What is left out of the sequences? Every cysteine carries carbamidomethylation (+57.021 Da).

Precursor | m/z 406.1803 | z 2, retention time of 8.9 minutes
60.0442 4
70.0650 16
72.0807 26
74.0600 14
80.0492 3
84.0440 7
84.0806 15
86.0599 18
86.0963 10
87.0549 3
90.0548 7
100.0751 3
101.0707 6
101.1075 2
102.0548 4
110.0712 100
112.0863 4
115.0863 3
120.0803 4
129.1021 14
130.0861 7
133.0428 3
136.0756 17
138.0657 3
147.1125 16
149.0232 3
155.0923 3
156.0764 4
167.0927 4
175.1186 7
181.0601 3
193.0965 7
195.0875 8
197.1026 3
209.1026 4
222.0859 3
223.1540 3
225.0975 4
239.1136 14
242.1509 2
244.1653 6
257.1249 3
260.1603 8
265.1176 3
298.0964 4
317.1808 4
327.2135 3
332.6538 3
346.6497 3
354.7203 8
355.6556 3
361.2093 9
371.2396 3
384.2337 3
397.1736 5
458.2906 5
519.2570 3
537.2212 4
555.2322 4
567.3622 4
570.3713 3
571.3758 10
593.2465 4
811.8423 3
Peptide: HTGCVTH (likely, 70%)
Observed mass: 810.346 Da
Marked peaks:
60.0442 4 ?
70.0650 16 ?
72.0807 26 imm V
74.0600 14 imm T
80.0492 3 ?
84.0440 7 ?
84.0806 15 ?
86.0599 18 ?
86.0963 10 ?
87.0549 3 ?
90.0548 7 ?
100.0751 3 ?
101.0707 6 ?
101.1075 2 ?
102.0548 4 ?
110.0712 100 imm H
112.0863 4 ?
115.0863 3 ?
120.0803 4 ?
129.1021 14 ?
130.0861 7 ?
133.0428 3 imm C(cam)
136.0756 17 ?
138.0657 3 y1-H2O
147.1125 16 ?
149.0232 3 ?
155.0923 3 ?
156.0764 4 y1
167.0927 4 ?
175.1186 7 ?
181.0601 3 ?
193.0965 7 ?
195.0875 8 ?
197.1026 3 ?
209.1026 4 ?
222.0859 3 ?
223.1540 3 ?
225.0975 4 ?
239.1136 14 b2
242.1509 2 ?
244.1653 6 ?
257.1249 3 y2
260.1603 8 ?
265.1176 3 ?
298.0964 4 ?
317.1808 4 ?
327.2135 3 ?
332.6538 3 ?
346.6497 3 ?
354.7203 8 ?
355.6556 3 ?
361.2093 9 ?
371.2396 3 ?
384.2337 3 ?
397.1736 5 p-H2O++
458.2906 5 ?
519.2570 3 ?
537.2212 4 b5-H2O
555.2322 4 b5
567.3622 4 ?
570.3713 3 ?
571.3758 10 ?
593.2465 4 ?
811.8423 3 ?

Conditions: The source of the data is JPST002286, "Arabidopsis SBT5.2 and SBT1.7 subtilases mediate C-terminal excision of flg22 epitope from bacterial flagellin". Sample details: organism: Arabidopsis thaliana; strain: Columbia; material: leaf apoplastic fluid; genotype: wild type; extract: Lys-C/trypsin digest. Protein cleavage by trypsin. Fragment spectra were generated by HCD and measured on Q Exactive.